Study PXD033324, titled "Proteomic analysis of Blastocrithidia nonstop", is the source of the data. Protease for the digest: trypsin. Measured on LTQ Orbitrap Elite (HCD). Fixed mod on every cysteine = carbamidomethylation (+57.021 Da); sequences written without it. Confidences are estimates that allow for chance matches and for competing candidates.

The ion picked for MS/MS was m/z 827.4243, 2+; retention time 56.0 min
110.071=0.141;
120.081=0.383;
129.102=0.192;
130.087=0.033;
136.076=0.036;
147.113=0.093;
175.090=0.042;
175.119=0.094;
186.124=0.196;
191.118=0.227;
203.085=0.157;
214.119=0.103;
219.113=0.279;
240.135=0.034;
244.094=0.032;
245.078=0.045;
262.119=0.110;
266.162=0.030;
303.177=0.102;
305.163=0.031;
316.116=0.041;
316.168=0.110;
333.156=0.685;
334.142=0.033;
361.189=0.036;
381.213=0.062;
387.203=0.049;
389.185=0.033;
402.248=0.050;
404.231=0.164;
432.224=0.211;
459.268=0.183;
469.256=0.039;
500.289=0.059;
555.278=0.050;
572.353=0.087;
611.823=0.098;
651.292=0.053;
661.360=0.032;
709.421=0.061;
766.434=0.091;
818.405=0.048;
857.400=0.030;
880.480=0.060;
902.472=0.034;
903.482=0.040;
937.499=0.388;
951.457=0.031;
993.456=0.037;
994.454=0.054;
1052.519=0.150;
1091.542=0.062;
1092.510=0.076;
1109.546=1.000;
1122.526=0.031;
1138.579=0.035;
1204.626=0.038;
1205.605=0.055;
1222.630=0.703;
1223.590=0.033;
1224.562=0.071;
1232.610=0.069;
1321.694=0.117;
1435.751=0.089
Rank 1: AFNVIGDGNGHIGVGAR (moderate, 75%)
Peak labels: 175.119 y1; 303.177 y3; 402.248 y4; 459.268 y5; 572.353 y6; 709.421 y7; 766.434 y8; 880.480 y9; 937.499 y10; 469.256 y10^2+; 1052.519 y11; 1109.546 y12; 555.278 y12^2+; 1222.630 y13; 611.823 y13^2+; 1321.694 y14; 661.360 y14^2+; 1435.751 y15; 219.113 b2; 333.156 b3; 432.224 b4; 1091.542 y12-H2O; 1092.510 y12-NH3; 1204.626 y13-H2O; 1205.605 y13-NH3; 191.118 a2; 305.163 a3; 404.231 a4; 186.124 int(NV-CO); 214.119 int(NV); 262.119 int(FN); 361.189 int(FNV); 110.071 H immonium; 120.081 F immonium